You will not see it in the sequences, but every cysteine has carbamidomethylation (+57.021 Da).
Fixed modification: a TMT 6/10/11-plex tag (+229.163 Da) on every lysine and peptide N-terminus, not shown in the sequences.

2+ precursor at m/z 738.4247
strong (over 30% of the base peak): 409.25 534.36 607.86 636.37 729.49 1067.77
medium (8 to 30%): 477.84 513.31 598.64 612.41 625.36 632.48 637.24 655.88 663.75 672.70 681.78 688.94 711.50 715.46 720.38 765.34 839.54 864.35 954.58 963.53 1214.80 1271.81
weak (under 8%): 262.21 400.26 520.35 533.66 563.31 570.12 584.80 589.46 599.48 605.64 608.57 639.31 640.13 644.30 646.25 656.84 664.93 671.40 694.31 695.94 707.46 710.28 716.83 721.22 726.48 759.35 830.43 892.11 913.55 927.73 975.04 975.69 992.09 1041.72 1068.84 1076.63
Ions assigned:
262.21  y2 +GW
409.25  y3 +F
765.34  y6 +QDI
864.35  y7 +V
963.53  y8 +V
1076.63  y9 +I
400.26  b2 +AV
513.31  b3 +I
612.41  b4 +V
711.50  b5 +V
839.54  b6 +Q
954.58  b7 +D
1067.77  b8 +I
1214.80  b9 +F
1271.81  b10 +G
729.49  prec-H2O++
1068.84  b8 M+1
Best hit: AVIVVQDIFGW
ID confidence: secure
Could also be: none
Modified residues: only the fixed ones; Calculated mass: 1474.8387 Da; Error: -2.6 ppm; Matched intensity: 37%; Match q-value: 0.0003; Source protein: Carboxymethylenebutenolidase homolog (Cmbl, Q7TP52); Location: 44-54; Taxon: Rattus norvegicus; Residues whose order the peaks leave open: A1-V2

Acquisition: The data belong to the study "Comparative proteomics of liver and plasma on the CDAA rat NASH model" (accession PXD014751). The material is from Rattus norvegicus. Conditions of this sample: strain: Han Wistar (RjHan:WI); time: 12 weeks on diet; diet: CDAA and CSAA animals mixed in one TMT plex. Proteins were digested with trypsin. The fragmentation method was CID, and the measurements were made on Orbitrap Fusion Lumos. Fragment m/z values are accurate only to about 0.5.